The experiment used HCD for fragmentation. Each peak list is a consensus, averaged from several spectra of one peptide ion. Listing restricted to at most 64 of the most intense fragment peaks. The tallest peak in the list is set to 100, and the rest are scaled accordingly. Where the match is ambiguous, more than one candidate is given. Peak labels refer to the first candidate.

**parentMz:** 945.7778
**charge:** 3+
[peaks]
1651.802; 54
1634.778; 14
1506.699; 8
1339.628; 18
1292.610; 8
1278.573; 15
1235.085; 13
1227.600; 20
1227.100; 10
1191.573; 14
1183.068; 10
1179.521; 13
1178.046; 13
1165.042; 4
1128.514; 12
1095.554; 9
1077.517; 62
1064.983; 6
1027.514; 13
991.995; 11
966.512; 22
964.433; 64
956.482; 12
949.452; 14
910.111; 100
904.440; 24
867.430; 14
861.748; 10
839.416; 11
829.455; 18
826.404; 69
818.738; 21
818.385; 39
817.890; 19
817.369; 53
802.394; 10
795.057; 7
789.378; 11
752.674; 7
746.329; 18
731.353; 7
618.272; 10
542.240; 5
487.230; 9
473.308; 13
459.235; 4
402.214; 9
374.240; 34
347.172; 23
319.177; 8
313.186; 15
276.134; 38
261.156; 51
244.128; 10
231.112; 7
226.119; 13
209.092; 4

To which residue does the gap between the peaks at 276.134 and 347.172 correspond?
With a residue mass of 71.037, alanine (A) matches the gap of 71.038.

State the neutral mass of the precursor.
The value is 2834.312 Da, the product of (m/z − 1.00728) and 3.

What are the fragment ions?
244.128 (y2-NH3), 261.156 (y2), 276.134 (b3), 313.186 (int PSK), 319.177 (a4), 347.172 (b4), 374.240 (y3), 473.308 (y4), 487.230 (b6-CH4SO), 817.890 (y14-NH3(2+)), 826.404 (y14(2+)), 829.455 (y7), 956.482 (y16(2+)), 966.512 (y8), 991.995 (y17(2+)), 1027.514 (y18(2+)), 1095.554 (y9), 1339.628 (y11), 1634.778 (y14-NH3), 1651.802 (y14)

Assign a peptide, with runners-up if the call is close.
GAFAM[+15.9949]GGM[+43.0058]AAFIPSKDEEHNNQVLNK 99%

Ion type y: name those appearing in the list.
y2, y3, y4, y7, y8, y9, y11, y14, y16, y17 and y18.

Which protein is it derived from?
Malate synthase A (aceB, P08997), residues 323 to 348.

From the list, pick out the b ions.
b3 and b4.

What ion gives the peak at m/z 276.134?
The signal at m/z 276.134 is annotated b3: the first 3 residues (GAF), charge 1+.